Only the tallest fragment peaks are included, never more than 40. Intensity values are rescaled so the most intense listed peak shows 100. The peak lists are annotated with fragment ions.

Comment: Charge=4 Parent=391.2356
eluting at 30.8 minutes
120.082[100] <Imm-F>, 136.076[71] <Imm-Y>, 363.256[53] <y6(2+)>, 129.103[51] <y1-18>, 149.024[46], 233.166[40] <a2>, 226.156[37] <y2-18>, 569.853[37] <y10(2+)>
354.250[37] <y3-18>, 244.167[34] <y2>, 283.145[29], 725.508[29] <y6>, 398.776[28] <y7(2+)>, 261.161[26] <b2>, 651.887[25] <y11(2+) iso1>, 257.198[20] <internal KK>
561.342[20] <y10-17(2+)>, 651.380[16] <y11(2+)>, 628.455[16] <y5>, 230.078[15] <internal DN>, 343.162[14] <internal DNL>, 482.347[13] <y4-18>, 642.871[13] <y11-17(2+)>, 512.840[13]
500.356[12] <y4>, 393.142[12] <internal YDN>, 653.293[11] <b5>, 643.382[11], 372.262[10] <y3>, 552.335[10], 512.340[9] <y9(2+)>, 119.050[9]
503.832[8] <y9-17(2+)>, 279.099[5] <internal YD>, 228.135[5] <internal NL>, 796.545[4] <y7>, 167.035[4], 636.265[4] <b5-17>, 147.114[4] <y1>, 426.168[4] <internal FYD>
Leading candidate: IFYDNLAPKKKPK (confident)
Modifications: none
Formula: C75H120N18O18
Calculated mass: 1560.9028 Da
Precursor error: +6.7 ppm
Protein: Cytosolic 5'-nucleotidase 1A (NT5C1A, Q9BXI3)
Residues: 32-44
Taxon: Homo sapiens
Order not fixed by the main ion series: I1-F2

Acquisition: The sample was obtained from Homo sapiens. The sample was digested using trypsin. Fragmentation: HCD.